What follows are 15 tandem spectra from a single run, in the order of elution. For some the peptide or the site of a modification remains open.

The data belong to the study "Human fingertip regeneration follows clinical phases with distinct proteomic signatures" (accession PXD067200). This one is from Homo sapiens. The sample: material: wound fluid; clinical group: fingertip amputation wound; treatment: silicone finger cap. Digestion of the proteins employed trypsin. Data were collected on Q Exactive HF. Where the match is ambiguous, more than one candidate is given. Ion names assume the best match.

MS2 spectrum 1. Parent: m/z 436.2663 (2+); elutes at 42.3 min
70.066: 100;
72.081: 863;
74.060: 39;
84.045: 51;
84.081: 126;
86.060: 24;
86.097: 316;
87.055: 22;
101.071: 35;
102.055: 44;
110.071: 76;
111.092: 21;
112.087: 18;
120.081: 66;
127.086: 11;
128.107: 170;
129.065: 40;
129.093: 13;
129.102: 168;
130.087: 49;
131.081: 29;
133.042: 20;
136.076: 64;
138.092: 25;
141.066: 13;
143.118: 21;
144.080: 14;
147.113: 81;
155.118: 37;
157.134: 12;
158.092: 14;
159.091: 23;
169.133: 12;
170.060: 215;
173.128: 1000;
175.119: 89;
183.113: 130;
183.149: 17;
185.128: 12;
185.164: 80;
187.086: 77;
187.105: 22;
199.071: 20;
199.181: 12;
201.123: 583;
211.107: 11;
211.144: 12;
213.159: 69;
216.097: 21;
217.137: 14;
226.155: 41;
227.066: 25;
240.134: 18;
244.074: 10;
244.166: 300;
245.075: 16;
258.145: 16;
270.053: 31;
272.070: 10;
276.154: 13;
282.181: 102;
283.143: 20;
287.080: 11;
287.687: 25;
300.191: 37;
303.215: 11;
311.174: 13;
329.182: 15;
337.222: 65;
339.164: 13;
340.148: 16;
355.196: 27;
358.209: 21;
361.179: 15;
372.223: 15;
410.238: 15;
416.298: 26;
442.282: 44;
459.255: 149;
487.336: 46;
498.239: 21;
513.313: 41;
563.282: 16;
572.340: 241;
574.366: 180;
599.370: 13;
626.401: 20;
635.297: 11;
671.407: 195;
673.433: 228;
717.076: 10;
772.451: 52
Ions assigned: 147.113 (y1), 276.154 (y2), 572.340 (y5), 671.407 (y6), 201.123 (b2), 300.191 (b3), 129.102 (y1-H2O), 130.087 (y1-NH3), 258.145 (y2-H2O), 329.182 (y3-H2O), 183.113 (b2-H2O), 282.181 (b3-H2O), 74.060 (a1), 173.128 (a2), 226.155 (int(PK)), 70.066 (immonium P), 72.081 (immonium V), 84.081 (immonium K-NH3)
Suggested sequence: TVVPKAQ[Deamidated]K
Est. probability: 90%

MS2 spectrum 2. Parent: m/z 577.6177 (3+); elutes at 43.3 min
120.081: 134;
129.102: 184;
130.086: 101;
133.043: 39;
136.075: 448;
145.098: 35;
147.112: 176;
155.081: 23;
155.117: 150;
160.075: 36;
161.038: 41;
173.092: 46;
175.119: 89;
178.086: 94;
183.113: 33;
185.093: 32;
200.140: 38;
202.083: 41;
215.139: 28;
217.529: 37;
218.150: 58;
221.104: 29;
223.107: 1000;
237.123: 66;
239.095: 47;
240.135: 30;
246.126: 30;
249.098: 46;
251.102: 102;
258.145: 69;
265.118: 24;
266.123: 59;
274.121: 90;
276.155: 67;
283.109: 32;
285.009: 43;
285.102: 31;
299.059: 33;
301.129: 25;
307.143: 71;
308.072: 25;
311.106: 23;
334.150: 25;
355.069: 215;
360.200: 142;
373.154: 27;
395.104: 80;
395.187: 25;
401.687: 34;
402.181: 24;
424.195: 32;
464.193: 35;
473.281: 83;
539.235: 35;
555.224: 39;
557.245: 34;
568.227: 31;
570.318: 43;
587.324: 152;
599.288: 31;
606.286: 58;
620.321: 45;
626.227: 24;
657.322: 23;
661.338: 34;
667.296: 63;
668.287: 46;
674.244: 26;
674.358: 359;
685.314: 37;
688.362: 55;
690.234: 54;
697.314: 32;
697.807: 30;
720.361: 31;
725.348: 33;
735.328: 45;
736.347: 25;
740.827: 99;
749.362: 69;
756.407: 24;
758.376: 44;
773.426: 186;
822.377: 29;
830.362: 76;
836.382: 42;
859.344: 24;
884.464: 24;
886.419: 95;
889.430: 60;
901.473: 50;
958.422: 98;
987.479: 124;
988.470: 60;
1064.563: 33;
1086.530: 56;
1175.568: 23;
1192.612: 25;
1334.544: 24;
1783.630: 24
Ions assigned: 175.119 (y1), 360.200 (y3), 473.281 (y4), 587.324 (y5), 674.358 (y6), 773.426 (y7), 901.473 (y8), 1064.563 (y9), 1192.612 (y10), 274.121 (b2), 402.181 (b3), 539.235 (b4), 667.296 (b5), 334.150 (b5²⁺), 830.362 (b6), 958.422 (b7), 657.322 (y6-NH3), 756.407 (y7-NH3), 884.464 (y8-NH3), 1175.568 (y10-NH3), 720.361 (y12-H2O²⁺), 246.126 (a2), 557.245 (int(QHQY)), 136.075 (immonium Y)
Suggested sequence: [Carbamyl]-VMQHQYQVSNLGQR
Est. probability: 85%

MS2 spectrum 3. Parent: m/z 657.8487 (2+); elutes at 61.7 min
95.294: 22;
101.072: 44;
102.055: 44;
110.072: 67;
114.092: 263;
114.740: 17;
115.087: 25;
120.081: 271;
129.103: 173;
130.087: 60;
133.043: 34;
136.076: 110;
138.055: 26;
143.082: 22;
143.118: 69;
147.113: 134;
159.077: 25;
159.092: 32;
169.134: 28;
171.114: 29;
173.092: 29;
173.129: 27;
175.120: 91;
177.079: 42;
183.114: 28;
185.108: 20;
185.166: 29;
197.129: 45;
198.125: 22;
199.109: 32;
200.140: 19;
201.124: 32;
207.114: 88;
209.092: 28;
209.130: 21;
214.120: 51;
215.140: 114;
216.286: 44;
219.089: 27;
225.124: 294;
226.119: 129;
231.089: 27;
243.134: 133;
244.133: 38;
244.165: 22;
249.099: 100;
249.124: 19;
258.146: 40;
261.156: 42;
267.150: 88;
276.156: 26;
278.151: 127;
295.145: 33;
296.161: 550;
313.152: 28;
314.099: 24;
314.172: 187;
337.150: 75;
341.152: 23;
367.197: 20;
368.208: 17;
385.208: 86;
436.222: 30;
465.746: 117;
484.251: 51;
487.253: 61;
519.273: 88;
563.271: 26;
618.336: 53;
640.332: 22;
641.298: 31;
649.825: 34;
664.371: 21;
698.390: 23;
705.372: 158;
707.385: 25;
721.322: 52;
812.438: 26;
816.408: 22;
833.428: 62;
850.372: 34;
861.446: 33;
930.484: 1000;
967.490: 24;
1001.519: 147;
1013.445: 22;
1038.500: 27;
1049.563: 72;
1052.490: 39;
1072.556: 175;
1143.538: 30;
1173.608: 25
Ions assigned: 175.120 (y1), 519.273 (y4), 618.336 (y5), 705.372 (y6), 833.428 (y7), 930.484 (y8), 465.746 (y8²⁺), 1001.519 (y9), 1072.556 (y10), 1173.608 (y11), 243.134 (b2), 314.172 (b3), 385.208 (b4), 816.408 (y7-NH3), 225.124 (b2-H2O), 296.161 (b3-H2O), 367.197 (b4-H2O), 114.092 (a1), 215.140 (a2), 115.087 (int(AA-CO)), 143.082 (int(AA)), 173.092 (int(TA)), 198.125 (int(PQ-CO)), 226.119 (int(PQ)), 313.152 (int(PQS)), 101.072 (immonium Q), 133.043 (immonium C(cam))
Suggested sequence: [Acetyl]-VTAAPQSVC[Carbamidomethyl]ALR
Est. probability: 85%

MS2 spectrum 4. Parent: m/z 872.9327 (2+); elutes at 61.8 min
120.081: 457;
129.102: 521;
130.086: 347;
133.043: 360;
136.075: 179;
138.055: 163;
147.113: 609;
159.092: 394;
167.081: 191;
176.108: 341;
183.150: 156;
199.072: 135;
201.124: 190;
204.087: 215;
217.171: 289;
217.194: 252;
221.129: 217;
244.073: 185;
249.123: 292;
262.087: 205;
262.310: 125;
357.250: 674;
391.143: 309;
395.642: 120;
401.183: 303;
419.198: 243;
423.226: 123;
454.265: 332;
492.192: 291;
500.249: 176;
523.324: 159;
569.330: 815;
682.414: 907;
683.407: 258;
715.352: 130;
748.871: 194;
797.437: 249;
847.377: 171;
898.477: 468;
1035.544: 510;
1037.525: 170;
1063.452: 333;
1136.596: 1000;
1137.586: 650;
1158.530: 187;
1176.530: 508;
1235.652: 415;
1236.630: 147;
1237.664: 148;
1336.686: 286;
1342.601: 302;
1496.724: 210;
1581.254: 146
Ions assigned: 147.113 (y1), 357.250 (y3), 569.330 (y5), 682.414 (y6), 797.437 (y7), 898.477 (y8), 1035.544 (y9), 1136.596 (y10), 1235.652 (y11), 1336.686 (y12), 1496.724 (y13), 748.871 (y13²⁺), 249.123 (b2), 847.377 (b7), 1063.452 (b9), 1176.530 (b10), 129.102 (y1-H2O), 130.086 (y1-NH3), 454.265 (y4-H2O), 391.143 (b3-H2O), 492.192 (b4-H2O), 1158.530 (b10-H2O), 221.129 (a2), 201.124 (int(TV)), 244.073 (int(TC[Carbamidomethyl]-H2O)), 262.087 (int(TC[Carbamidomethyl])), 423.226 (int(LPS[Formyl]P)), 120.081 (immonium F), 133.043 (immonium C(cam))
Suggested sequence: FTC[Carbamidomethyl]TVTHTDLPS[Formyl]PLK
Est. probability: 90%

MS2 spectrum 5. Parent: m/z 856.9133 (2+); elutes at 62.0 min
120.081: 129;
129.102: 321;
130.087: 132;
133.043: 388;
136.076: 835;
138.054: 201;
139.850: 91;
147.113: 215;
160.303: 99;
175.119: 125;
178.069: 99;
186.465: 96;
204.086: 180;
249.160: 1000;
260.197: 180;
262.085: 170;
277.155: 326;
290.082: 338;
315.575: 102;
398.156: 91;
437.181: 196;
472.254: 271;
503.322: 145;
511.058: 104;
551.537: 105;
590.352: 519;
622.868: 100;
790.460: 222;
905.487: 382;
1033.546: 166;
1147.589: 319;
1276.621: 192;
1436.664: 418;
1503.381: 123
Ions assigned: 147.113 (y1), 260.197 (y2), 503.322 (y4), 590.352 (y5), 790.460 (y7), 905.487 (y8), 1033.546 (y9), 1147.589 (y10), 1276.621 (y11), 1436.664 (y12), 277.155 (b2), 437.181 (b3), 129.102 (y1-H2O), 130.087 (y1-NH3), 249.160 (a2), 262.085 (int(C[Carbamidomethyl]E-CO)), 290.082 (int(C[Carbamidomethyl]E)), 133.043 (immonium C(cam)), 136.076 (immonium Y)
Suggested sequence: YIC[Carbamidomethyl]ENQDSISSK[Formyl]LK
Est. probability: 45%
Other possibilities: YIC[Carbamidomethyl]ENQDSISS[Formyl]KLK [40%]; YIC[Carbamidomethyl]ENQDSIS[Formyl]SKLK [5%]
The doubt is over which residue is modified.

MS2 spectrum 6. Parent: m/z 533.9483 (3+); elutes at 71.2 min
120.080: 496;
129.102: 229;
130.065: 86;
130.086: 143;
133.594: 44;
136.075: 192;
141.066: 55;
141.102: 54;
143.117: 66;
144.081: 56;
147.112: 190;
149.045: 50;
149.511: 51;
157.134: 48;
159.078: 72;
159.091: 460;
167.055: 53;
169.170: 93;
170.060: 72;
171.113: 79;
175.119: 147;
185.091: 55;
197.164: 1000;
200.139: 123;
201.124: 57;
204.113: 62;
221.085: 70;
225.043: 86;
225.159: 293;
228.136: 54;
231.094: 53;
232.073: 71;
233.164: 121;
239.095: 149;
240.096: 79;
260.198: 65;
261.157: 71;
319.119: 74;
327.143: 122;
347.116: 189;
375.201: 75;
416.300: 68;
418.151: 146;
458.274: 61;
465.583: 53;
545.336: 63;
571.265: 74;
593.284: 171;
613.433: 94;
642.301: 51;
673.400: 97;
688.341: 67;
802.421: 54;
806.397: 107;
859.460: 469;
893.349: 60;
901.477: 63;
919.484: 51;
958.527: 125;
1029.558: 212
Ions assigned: 147.112 (y1), 416.300 (y3), 545.336 (y4), 673.400 (y5), 859.460 (y7), 958.527 (y8), 1029.558 (y9), 688.341 (y11²⁺), 225.159 (b2), 571.265 (b4), 642.301 (b5), 129.102 (y1-H2O), 130.086 (y1-NH3), 200.139 (y3-NH3²⁺), 197.164 (a2), 143.117 (int(AV-CO)), 171.113 (int(AV)), 228.136 (int(AVG)), 232.073 (int(C[Carbamidomethyl]A)), 319.119 (int(WC[Carbamidomethyl]-CO)), 347.116 (int(WC[Carbamidomethyl])), 418.151 (int(WC[Carbamidomethyl]A)), 159.091 (immonium W)
Suggested sequence: [Delta:H(2)C(2)]-VVWC[Carbamidomethyl]AVGEQELRK
Est. probability: 85%

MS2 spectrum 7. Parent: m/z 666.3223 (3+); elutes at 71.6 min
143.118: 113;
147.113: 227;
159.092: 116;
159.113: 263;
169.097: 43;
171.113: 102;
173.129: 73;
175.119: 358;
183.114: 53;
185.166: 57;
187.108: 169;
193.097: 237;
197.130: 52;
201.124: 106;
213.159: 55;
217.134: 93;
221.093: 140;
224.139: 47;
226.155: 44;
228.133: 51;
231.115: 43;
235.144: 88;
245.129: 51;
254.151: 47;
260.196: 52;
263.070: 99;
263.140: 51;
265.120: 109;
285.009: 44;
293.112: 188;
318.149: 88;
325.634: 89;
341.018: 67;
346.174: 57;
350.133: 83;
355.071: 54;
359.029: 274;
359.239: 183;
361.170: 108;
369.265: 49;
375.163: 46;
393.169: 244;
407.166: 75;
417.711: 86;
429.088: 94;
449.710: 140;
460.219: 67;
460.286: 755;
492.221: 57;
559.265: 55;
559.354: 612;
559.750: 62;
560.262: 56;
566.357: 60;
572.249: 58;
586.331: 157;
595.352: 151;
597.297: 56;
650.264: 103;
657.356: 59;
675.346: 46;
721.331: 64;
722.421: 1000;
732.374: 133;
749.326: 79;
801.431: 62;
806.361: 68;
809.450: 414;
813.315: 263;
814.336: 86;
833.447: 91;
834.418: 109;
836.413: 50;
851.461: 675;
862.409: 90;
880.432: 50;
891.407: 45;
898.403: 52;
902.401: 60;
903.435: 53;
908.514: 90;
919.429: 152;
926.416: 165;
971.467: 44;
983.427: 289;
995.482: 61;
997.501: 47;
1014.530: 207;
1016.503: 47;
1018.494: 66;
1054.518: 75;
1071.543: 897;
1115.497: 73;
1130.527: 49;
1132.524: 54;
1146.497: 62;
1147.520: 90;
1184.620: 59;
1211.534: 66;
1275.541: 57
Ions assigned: 175.119 (y1), 359.239 (y3), 460.286 (y4), 559.354 (y5), 722.421 (y6), 851.461 (y7), 1014.530 (y8), 1071.543 (y9), 1184.620 (y10), 263.070 (b2), 650.264 (b5), 325.634 (b5²⁺), 813.315 (b6), 407.166 (b6²⁺), 926.416 (b7), 983.427 (b8), 492.221 (b8²⁺), 1146.497 (b9), 1275.541 (b10), 833.447 (y7-H2O), 997.501 (y8-NH3), 1054.518 (y9-NH3), 749.326 (b6-CH4SO), 862.409 (b7-CH4SO), 919.429 (b8-CH4SO), 1211.534 (b10-CH4SO), 143.118 (int(LG-CO)), 171.113 (int(LG)), 173.129 (int(VT-CO)), 183.114 (int(VT-H2O)), 193.097 (int(GY-CO)), 201.124 (int(VT)), 221.093 (int(GY)), 235.144 (int(YV-CO)), 263.140 (int(YV)), 265.120 (int(YE-CO)), 293.112 (int(YE)), 350.133 (int(GYE))
Suggested sequence: M[Oxidation]DAK[Carbamidomethyl]MYLGYEYVTAIR
Est. probability: 40%
Other possibilities: M[Oxidation]DAKM[Carbamidomethyl]YLGYEYVTAIR [20%]; MDAK[Carbamidomethyl]M[Oxidation]YLGYEYVTAIR [5%]
The doubt is over which residue is modified.

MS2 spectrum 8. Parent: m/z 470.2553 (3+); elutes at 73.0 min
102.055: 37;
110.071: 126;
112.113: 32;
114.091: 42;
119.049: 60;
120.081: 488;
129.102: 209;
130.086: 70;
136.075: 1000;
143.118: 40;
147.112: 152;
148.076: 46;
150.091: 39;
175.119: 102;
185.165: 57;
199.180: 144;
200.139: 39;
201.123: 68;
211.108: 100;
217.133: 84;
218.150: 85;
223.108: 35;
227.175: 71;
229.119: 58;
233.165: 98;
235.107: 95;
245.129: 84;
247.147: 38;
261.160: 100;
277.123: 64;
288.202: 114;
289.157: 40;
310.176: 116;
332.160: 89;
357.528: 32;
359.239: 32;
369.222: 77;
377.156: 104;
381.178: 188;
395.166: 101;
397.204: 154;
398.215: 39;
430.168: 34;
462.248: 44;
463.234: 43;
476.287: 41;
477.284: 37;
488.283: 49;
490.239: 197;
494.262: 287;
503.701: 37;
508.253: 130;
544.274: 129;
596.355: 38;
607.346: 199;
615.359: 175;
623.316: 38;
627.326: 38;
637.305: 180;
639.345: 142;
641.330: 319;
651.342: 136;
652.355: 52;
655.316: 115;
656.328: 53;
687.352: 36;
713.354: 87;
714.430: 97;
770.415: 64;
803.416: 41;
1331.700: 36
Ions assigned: 147.112 (y1), 218.150 (y2), 381.178 (y3), 494.262 (y4), 607.346 (y5), 770.415 (y6), 476.287 (b4), 639.345 (b5), 129.102 (y1-H2O), 130.086 (y1-NH3), 200.139 (y2-H2O), 201.123 (y2-NH3), 623.316 (b10-NH3²⁺), 120.081 (immonium F), 136.075 (immonium Y)
Suggested sequence: KLSFYYLIM[Dioxidation]AK
Est. probability: 90%

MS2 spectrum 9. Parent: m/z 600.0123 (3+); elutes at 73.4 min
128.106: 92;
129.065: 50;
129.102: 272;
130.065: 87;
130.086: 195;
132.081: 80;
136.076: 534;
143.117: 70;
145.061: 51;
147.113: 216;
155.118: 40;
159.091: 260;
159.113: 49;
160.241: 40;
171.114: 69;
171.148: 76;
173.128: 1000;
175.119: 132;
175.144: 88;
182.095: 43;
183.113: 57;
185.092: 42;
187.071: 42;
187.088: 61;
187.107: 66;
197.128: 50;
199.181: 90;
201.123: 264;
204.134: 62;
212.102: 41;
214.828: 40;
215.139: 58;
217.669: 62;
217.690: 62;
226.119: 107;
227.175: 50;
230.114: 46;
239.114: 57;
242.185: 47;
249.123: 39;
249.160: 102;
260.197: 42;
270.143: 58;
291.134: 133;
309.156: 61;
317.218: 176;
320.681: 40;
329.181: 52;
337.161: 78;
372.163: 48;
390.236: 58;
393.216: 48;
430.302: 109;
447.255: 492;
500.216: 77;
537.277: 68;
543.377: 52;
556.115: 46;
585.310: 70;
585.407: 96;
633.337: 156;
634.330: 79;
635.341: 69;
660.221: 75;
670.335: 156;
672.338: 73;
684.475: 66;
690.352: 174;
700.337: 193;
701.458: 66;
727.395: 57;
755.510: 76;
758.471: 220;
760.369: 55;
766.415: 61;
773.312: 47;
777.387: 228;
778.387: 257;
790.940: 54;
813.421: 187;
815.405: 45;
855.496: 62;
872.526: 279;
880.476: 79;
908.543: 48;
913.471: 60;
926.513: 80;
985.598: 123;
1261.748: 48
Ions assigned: 147.113 (y1), 260.197 (y2), 317.218 (y3), 159.113 (y3²⁺), 430.302 (y4), 543.377 (y5), 701.458 (y7), 758.471 (y8), 872.526 (y9), 985.598 (y10), 1261.748 (y12), 201.123 (b2), 329.181 (b3), 537.277 (b5), 700.337 (b6), 813.421 (b7), 926.513 (b8), 129.102 (y1-H2O), 130.086 (y1-NH3), 242.185 (y2-H2O), 855.496 (y9-NH3), 790.940 (y15-NH3²⁺), 183.113 (b2-H2O), 173.128 (a2), 143.117 (int(LG-CO)), 171.114 (int(LG)), 197.128 (int(TL-H2O)), 199.181 (int(IL-CO)), 215.139 (int(TL)), 227.175 (int(IL)), 337.161 (int(QAH)), 372.163 (int(AHY)), 390.236 (int(YIL)), 136.076 (immonium Y)
Suggested sequence: TVQAHYILNGGTLLGLK
Est. probability: 99%

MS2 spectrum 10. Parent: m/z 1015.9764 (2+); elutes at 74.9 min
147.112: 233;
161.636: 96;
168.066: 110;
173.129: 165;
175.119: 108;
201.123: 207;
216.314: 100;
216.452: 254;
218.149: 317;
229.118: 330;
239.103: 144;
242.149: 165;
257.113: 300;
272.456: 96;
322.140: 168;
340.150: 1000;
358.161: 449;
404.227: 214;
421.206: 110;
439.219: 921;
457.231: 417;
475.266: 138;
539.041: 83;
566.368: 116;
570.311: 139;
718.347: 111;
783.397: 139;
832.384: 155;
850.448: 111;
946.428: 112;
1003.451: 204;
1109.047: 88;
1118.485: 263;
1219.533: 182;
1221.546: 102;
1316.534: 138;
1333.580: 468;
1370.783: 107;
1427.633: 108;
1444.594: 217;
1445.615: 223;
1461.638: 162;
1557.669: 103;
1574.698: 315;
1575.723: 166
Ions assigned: 147.112 (y1), 218.149 (y2), 404.227 (y3), 475.266 (y4), 718.347 (y6), 832.384 (y7), 946.428 (y8), 1003.451 (y9), 1118.485 (y10), 1219.533 (y11), 1333.580 (y12), 1461.638 (y13), 1574.698 (y14), 257.113 (b2), 358.161 (b3), 457.231 (b4), 570.311 (b5), 1427.633 (b13), 201.123 (y2-NH3), 1316.534 (y12-NH3), 1444.594 (y13-NH3), 1557.669 (y14-NH3), 239.103 (b2-H2O), 340.150 (b3-H2O), 439.219 (b4-H2O), 229.118 (a2), 242.149 (int(LQ))
Suggested sequence: [Acetyl]-DVTVLQNTDGNNNEAWAK
Est. probability: 85%

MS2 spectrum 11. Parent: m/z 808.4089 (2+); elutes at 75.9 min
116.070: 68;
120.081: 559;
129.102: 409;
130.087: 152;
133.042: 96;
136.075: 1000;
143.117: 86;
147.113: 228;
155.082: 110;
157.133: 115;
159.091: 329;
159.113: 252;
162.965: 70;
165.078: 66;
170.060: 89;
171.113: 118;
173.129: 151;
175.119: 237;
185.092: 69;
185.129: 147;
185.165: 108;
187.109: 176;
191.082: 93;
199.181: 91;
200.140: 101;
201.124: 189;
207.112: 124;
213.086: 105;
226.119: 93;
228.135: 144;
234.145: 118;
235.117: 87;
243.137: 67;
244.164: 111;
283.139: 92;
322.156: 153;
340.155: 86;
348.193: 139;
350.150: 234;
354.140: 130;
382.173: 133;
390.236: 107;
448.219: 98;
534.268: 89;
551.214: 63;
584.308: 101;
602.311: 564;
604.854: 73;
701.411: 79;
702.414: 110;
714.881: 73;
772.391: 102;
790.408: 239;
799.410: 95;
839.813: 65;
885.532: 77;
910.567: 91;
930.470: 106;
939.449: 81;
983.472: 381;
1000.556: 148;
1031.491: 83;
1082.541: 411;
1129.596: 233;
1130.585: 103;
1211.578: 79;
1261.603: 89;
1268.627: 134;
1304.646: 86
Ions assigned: 147.113 (y1), 234.145 (y2), 390.236 (y4), 602.311 (y6), 983.472 (y10), 1082.541 (y11), 1268.627 (y12), 185.129 (b2), 348.193 (b3), 534.268 (b4), 129.102 (y1-H2O), 130.087 (y1-NH3), 584.308 (y6-H2O), 157.133 (a2), 799.410 (parent-H2O²⁺), 382.173 (int(VN[Ammonia-loss]GQ)), 136.075 (immonium Y), 159.091 (immonium W)
Suggested sequence: ALYWVN[Ammonia-loss]GQVPDGVSK
Est. probability: 50%
Other possibilities: ALYWVNGQ[Ammonia-loss]VPDGVSK [25%]
The doubt is over which residue is modified.

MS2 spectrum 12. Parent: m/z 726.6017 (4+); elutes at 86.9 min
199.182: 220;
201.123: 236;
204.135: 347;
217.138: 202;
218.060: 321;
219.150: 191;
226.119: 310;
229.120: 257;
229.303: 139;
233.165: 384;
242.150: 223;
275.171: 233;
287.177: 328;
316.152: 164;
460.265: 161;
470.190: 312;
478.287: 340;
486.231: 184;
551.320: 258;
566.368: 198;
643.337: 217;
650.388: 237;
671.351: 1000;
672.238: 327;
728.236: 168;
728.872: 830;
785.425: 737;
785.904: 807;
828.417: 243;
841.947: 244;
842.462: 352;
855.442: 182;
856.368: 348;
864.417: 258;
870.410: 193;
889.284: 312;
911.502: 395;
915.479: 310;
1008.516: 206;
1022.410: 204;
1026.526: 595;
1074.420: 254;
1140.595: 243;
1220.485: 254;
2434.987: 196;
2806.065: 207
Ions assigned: 478.287 (y3), 671.351 (y12²⁺), 728.872 (y13²⁺), 785.425 (y14²⁺), 841.947 (y15²⁺), 915.479 (y16²⁺), 218.060 (b2), 889.284 (b8), 1220.485 (b11), 316.152 (int(SDI)), 470.190 (int(PQED))
Suggested sequence: GC[Carbamidomethyl]PQEDSDIAFLIDGSGSIIPHDFRR via the M+1 peak
Est. probability: 90%

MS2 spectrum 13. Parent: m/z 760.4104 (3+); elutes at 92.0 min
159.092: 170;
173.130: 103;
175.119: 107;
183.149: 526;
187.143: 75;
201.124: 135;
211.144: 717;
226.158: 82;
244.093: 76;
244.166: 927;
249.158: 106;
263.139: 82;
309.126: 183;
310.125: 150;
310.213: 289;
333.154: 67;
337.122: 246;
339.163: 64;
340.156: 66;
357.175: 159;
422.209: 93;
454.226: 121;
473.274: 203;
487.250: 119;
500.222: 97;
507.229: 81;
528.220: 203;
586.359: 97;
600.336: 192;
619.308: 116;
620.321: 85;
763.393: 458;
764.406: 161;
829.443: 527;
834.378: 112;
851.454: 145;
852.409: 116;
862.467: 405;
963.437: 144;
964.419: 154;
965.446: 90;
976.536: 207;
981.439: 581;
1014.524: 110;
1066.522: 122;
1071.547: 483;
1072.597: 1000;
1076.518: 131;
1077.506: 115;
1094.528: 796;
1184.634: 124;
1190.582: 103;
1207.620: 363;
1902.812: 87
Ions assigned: 244.166 (y2), 487.250 (y4), 600.336 (y5), 763.393 (y6), 862.467 (y7), 1072.597 (y9), 244.093 (b2), 528.220 (b4), 852.409 (b7), 981.439 (b8), 1094.528 (b9), 1207.620 (b10), 834.378 (b7-H2O), 963.437 (b8-H2O), 964.419 (b8-NH3), 1076.518 (b9-H2O), 1077.506 (b9-NH3), 1190.582 (b10-NH3), 500.222 (a4), 183.149 (int(PL-CO)), 211.144 (int(PL)), 263.139 (int(VY)), 310.213 (int(PLV)), 357.175 (int(LNE)), 454.226 (int(PLNE)), 473.274 (int(PLVY)), 586.359 (int(PLVYI))
Suggested sequence: ENFHPLNELIPLVYIQDPK
Est. probability: 99%

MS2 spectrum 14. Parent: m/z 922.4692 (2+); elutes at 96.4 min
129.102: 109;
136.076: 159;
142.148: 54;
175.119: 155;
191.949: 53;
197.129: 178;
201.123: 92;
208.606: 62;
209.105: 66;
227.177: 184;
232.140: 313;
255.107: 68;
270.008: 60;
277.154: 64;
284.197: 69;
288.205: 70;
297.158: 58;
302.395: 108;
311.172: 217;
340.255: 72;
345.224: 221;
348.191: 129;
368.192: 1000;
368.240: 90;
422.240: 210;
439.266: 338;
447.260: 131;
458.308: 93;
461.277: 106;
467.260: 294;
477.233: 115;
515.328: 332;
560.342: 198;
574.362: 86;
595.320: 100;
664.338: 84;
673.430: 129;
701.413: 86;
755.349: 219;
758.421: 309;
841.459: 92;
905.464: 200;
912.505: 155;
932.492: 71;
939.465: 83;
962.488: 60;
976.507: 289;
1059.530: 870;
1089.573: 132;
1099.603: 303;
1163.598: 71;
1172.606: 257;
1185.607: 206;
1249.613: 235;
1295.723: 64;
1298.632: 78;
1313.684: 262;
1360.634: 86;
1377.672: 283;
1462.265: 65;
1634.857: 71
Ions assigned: 175.119 (y1), 232.140 (y2), 345.224 (y3), 458.308 (y4), 515.328 (y5), 701.413 (y6), 758.421 (y7), 905.464 (y8), 976.507 (y9), 1089.573 (y10), 1249.613 (y11), 1377.672 (y12), 197.129 (b2), 311.172 (b3), 368.192 (b4), 467.260 (b5), 595.320 (b6), 755.349 (b7), 939.465 (b9), 912.505 (y9-CH4SO), 1313.684 (y12-CH4SO), 1360.634 (y12-NH3), 439.266 (a5), 227.177 (int(LL)), 284.197 (int(GLL))
Suggested sequence: [Delta:H(2)C(2)]-LGNGVQC[Carbamidomethyl]LAM[Oxidation]GWGLLGR
Est. probability: 90%

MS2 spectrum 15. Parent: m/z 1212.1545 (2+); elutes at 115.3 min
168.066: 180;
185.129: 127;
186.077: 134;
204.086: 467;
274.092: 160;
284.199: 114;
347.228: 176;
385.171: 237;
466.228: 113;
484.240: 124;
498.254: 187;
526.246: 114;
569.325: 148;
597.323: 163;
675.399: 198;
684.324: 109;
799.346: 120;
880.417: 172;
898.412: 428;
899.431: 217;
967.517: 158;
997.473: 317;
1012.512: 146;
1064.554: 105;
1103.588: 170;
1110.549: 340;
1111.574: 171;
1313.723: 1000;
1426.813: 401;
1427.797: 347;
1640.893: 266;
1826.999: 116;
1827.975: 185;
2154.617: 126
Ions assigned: 347.228 (y3), 675.399 (y6), 1103.588 (y10), 1313.723 (y12), 1426.813 (y13), 1640.893 (y15), 1826.999 (y16), 484.240 (b5), 597.323 (b6), 898.412 (b8), 997.473 (b9), 1110.549 (b10), 466.228 (b5-H2O), 880.417 (b8-H2O), 569.325 (a6), 185.129 (int(LA)), 385.171 (int(PTAD)), 498.254 (int(PTADL)), 526.246 (int(PLAED))
Suggested sequence: VPTADLE[Carbamidomethyl]DVLPLAEDITNILSK
Est. probability: 35%